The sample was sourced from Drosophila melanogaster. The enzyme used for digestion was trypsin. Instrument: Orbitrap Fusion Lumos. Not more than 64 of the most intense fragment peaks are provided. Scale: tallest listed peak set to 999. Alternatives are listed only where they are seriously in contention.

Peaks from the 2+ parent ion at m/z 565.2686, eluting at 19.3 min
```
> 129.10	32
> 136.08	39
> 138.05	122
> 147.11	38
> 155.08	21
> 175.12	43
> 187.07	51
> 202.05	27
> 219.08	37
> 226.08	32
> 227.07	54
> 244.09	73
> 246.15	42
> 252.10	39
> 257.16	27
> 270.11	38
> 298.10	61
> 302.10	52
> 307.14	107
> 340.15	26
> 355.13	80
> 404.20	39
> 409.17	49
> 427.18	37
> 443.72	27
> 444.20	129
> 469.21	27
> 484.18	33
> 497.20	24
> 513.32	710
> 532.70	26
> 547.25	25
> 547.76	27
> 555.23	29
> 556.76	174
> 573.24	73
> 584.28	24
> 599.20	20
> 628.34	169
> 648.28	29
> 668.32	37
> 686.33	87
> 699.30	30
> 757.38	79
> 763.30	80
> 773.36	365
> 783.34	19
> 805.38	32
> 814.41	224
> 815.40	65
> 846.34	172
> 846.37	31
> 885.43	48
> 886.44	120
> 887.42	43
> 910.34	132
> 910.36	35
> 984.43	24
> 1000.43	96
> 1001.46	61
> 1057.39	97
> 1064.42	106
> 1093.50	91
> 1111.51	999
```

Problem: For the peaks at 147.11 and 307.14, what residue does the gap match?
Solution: It works out to 160.03, which fits cysteine (C) with carbamidomethylation (residue mass 160.03).

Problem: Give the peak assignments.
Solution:
147.11	y1 +K
307.14	y2 +C[Carbamidomethyl]
573.24	y4 +EH
773.36	y6 +SL
886.44	y7 +L
443.72	y7++
1001.46	y8 +D
244.09	b2 +QD
444.20	b4 +LS
686.33	b6 +LE
129.10	y1-H2O
555.23	y4-H2O
984.43	y8-NH3
226.08	b2-H2O
227.07	b2-NH3
340.15	b3-NH3
427.18	b4-NH3
668.32	b6-H2O
805.38	b7-H2O
556.76	precursor-NH3++

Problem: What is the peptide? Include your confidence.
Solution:
1) QDLSLEHC[Carbamidomethyl]K (confidence 99%)